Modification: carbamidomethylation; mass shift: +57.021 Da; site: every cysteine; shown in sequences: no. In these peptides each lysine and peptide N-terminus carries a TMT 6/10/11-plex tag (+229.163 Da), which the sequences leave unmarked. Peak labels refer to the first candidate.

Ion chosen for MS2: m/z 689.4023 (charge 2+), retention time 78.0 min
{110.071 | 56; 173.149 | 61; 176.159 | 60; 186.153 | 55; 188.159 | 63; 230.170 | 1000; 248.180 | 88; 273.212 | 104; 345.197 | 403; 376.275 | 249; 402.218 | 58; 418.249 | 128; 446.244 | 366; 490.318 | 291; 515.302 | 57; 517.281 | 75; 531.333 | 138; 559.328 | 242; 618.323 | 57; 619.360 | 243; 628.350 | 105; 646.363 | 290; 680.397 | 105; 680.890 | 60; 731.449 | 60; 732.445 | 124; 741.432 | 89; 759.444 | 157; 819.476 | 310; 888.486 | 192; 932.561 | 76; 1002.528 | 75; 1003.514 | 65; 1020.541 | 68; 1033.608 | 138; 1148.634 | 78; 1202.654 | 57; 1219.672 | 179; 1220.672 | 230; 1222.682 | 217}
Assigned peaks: 376.275 [y1 +K], 490.318 [y2 +N], 619.360 [y3 +E], 732.445 [y4 +I], 819.476 [y5 +S], 932.561 [y6 +I], 1033.608 [y7 +T], 345.197 [b1 +D], 446.244 [b2 +T], 559.328 [b3 +I], 646.363 [b4 +S], 759.444 [b5 +I], 888.486 [b6 +E], 1002.528 [b7 +N], 628.350 [b4-H2O], 741.432 [b5-H2O], 418.249 [a2], 531.333 [a3], 731.449 [a5], 680.397 [precursor-H2O^2], 680.890 [precursor-NH3^2], 230.170 [intact tag]
Interpretation: DTISIENK, probability 0.99
PTMs: only the fixed ones
Elemental formula: C54[13C]8H106N12[15N]2O20
Cleavages seen: 7 of 7
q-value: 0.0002
Source protein: Peptidyl-prolyl cis-trans isomerase FKBP9 (Fkbp9, Q9Z247)
Location: 258-265
Organism: Mus musculus
Observed mass: 1376.790 Da
Order not fixed by the main ion series: none

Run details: Sampled organism(s): Mus musculus. Conditions of this sample: material: primary lung fibroblasts; tmt channels: control, hypoosmotic, hyperosmotic, low temperature, high temperature (duplicates) mixed in one run. Protease used: trypsin. The instrument was Q Exactive, and the fragmentation method was HCD.